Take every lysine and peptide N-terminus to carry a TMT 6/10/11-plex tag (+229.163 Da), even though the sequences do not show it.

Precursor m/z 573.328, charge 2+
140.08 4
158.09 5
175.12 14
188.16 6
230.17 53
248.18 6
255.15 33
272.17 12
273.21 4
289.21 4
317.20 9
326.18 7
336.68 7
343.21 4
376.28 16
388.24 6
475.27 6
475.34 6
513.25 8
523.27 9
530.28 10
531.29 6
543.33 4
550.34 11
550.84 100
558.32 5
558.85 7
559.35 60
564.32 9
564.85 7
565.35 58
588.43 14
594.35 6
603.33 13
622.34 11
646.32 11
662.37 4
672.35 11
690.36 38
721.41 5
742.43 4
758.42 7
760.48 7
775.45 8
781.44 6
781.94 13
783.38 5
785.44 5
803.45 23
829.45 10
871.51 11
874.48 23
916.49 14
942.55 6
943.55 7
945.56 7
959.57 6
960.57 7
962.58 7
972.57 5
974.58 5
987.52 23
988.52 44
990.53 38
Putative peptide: SASQSLAPR
Estimated confidence: 99%
Backbone bonds with an ion: 8 of 8; Organism: Drosophila melanogaster; Residues whose order the peaks leave open: none
Ions assigned:
| m/z | ion |
|---|---|
| 230.17 | whole tag |
| 690.36 | b5 |
| 255.15 | y2-NH3 |
| 874.48 | b7 |
| 803.45 | b6 |
| 175.12 | y1 |
| 603.33 | b4 |
| 272.17 | y2 |
| 672.35 | b5-H2O |
| 829.45 | y8 |
| 564.32 | precursor-H2O++ |
| 317.20 | b1 |
| 775.45 | a6 |
| 758.42 | y7 |
| 326.18 | y3-NH3 |
| 388.24 | b2 |
| 475.27 | b3 |
| 158.09 | y1-NH3 |
| 785.44 | b6-H2O |
| 662.37 | a5 |
| 289.21 | a1 |
| 543.33 | y5 |
| 343.21 | y3 |

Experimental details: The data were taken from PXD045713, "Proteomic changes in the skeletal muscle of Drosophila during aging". The analysed material came from Drosophila melanogaster. Conditions of this sample: run type: fraction series; strain: w1118; material: thorax (skeletal muscle), male; mixed conditions: age 1 week and 8 weeks; fraction: 12. The digest was prepared with trypsin. MS instrument: Orbitrap Fusion | fragmentation: HCD.